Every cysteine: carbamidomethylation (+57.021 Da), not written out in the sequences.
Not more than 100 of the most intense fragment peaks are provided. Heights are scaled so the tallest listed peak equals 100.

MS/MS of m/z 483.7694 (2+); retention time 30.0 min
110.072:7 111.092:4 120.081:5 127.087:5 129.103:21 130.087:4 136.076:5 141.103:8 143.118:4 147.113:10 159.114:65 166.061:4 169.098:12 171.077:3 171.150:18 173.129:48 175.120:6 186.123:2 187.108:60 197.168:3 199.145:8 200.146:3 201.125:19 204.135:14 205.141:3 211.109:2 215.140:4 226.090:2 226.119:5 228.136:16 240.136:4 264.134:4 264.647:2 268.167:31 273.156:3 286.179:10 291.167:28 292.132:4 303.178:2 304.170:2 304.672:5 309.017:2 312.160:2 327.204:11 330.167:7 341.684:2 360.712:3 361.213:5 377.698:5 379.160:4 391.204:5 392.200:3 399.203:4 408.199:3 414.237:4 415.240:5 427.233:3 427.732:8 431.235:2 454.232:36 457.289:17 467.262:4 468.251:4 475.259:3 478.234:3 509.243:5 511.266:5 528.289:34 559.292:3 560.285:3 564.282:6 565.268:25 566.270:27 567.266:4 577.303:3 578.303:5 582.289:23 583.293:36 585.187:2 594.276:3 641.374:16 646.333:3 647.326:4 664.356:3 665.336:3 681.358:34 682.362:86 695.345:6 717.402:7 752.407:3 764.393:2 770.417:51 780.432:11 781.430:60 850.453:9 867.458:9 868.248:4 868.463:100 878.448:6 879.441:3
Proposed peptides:
  VSVVQYSGK - secure, 99%
Modified residues: none
Molecular formula: C43H71N11O14
Calculated monoisotopic mass: 965.5182 Da
Precursor mass error: +6.3 ppm
Bond coverage: 8 of 8
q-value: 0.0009
From protein: Collagen alpha-1(VI) chain (LOC110091157, A0A6J0VGY4)
Position in protein: 865-873
Species: Pogona vitticeps
Order not shown by the fragments: none
Ions assigned: 129.10 y1-18; 130.09 y1-17; 136.08 Imm-Y; 147.11 y1; 159.11 a2; 169.10 b2-18; 186.12 y2-18; 187.11 b2; 204.14 y2; 205.14 y2 M+1; 268.17 b3-18; 273.16 y3-18; 286.18 b3; 291.17 y3; 327.20 int. VVQ; 379.16 int. QYS; 414.24 int. SVVQ; 454.23 y4; 475.26 precursor-17^2+; 478.23 int. VQYS; 564.28 y5-18; 565.27 y5-17; 582.29 y5; 681.36 y6; 780.43 y7; 867.46 y8

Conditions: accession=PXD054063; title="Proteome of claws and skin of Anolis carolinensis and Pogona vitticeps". The study covers Anolis carolinensis and Pogona vitticeps. Protease for the digest: trypsin. Spectra were acquired by HCD fragmentation; the instrument was Orbitrap Exploris 480.